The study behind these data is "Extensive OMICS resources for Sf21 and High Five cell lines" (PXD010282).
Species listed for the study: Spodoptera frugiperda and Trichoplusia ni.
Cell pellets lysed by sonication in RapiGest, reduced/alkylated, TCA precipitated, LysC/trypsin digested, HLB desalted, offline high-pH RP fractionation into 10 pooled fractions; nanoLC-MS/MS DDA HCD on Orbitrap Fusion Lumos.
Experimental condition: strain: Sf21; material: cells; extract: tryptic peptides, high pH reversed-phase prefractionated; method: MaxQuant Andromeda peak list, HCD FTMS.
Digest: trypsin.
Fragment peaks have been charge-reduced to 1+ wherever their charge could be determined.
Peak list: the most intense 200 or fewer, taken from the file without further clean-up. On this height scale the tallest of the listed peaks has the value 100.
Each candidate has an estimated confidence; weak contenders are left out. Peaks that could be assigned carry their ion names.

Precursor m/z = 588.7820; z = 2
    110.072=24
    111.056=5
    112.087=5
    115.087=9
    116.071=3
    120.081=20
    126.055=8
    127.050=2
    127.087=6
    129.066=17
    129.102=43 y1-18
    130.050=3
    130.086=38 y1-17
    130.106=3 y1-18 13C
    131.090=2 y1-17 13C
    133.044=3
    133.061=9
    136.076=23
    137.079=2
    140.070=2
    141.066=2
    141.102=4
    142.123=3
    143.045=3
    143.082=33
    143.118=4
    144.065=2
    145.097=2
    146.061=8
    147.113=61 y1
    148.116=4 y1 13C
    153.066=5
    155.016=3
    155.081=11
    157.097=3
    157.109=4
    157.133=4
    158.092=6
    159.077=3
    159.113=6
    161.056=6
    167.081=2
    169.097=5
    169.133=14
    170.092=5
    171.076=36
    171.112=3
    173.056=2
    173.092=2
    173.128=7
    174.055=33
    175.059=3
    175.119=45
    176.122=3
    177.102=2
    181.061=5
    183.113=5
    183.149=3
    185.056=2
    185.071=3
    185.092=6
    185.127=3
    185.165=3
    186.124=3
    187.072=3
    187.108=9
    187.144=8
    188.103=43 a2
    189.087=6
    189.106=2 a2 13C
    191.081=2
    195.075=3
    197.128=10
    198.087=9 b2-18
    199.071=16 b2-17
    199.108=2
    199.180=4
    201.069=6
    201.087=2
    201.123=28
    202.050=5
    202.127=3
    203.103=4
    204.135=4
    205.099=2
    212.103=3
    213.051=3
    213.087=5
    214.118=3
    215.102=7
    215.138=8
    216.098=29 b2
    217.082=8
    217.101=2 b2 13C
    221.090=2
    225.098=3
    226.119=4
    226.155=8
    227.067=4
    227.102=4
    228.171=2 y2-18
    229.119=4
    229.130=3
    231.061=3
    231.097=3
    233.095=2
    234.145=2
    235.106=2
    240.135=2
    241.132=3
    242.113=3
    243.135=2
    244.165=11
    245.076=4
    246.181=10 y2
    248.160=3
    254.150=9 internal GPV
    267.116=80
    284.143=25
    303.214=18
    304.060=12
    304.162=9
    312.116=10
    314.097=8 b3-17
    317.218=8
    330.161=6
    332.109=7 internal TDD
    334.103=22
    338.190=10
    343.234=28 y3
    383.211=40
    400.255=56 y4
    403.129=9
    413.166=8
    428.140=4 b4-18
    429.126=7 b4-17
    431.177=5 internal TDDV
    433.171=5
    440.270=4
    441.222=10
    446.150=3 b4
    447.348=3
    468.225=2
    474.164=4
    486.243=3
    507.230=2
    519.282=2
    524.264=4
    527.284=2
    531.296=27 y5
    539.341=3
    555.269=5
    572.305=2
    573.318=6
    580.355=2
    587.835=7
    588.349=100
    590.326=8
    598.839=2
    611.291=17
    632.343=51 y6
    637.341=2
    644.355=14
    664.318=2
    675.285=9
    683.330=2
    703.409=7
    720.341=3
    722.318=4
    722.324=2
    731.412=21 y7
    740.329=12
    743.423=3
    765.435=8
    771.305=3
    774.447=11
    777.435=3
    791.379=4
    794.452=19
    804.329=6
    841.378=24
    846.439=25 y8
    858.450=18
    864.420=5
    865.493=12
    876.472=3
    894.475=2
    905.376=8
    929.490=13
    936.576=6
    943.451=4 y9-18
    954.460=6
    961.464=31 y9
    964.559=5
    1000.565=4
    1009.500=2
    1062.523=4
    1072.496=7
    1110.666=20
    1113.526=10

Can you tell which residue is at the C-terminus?
K, lysine.

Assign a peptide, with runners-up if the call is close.
NTDDVTMGPVK
Estimated confidence: 99%

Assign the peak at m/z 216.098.
For m/z 216.098, the assignment is b2: the first 2 residues (NT), charge 1+.

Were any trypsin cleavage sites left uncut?
None present.